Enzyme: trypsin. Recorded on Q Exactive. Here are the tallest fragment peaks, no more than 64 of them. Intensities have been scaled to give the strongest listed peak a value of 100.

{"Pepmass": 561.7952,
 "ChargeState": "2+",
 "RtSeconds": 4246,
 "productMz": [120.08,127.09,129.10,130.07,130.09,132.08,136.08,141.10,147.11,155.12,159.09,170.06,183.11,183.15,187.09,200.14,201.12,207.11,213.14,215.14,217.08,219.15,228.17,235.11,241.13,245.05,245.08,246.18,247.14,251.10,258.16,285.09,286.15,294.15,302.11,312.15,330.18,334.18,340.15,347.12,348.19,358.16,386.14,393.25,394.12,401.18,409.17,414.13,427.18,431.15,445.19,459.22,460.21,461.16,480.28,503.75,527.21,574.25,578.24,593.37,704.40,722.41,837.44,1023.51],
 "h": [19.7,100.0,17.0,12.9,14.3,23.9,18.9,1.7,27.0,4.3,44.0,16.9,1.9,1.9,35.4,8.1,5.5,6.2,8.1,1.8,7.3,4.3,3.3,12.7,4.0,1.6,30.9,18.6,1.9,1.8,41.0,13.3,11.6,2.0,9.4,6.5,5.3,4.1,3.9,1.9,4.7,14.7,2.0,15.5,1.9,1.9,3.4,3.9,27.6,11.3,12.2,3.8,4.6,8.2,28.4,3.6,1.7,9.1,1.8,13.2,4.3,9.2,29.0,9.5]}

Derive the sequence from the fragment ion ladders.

The precursor is at m/z 561.7952, its charge is 2+, and its neutral mass is 1121.576 Da.

The y series is read from the C-terminus and starts from water plus a proton (19.018):
y1 147.11: +128.09 = K
y2 246.18: +99.07 = V
y3 393.25: +147.07 = F
y4 480.28: +87.03 = S
y5 593.37: +113.09 = L/I
y6 722.41: +129.04 = E
y7 837.44: +115.03 = D
y8 1023.51: +186.07 = W
How far from the last y ion to MH+? 99.07 = V

In the b series, reading runs from the N-terminus and begins at a proton (1.007):
b2 286.15: +285.14 = a gap that may be E + R, or V + W (this step gives no order)
b3 401.18: +115.03 = D

The match is VWDEISFVK (calculated mass 1121.576 Da). The ladders do not distinguish L from I.

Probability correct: 99%
Assignments: Imm-F = 120.08, y1-H2O+ = 129.10, y1-NH3+ = 130.09, y1+ = 147.11, Imm-W = 159.09, y2-H2O+ = 228.17, y2+ = 246.18, a2+ = 258.16, b2+ = 286.15, internal SFV = 334.18, internal DEI-H2O = 340.15, internal ISF = 348.19, internal DEI = 358.16, y3+ = 393.25, b3+ = 401.18, internal WDE = 431.15, internal DEIS = 445.19, y4+ = 480.28, y8-NH3++ = 503.75, y5+ = 593.37, y6-H2O+ = 704.40, y6+ = 722.41, y7+ = 837.44, y8+ = 1023.51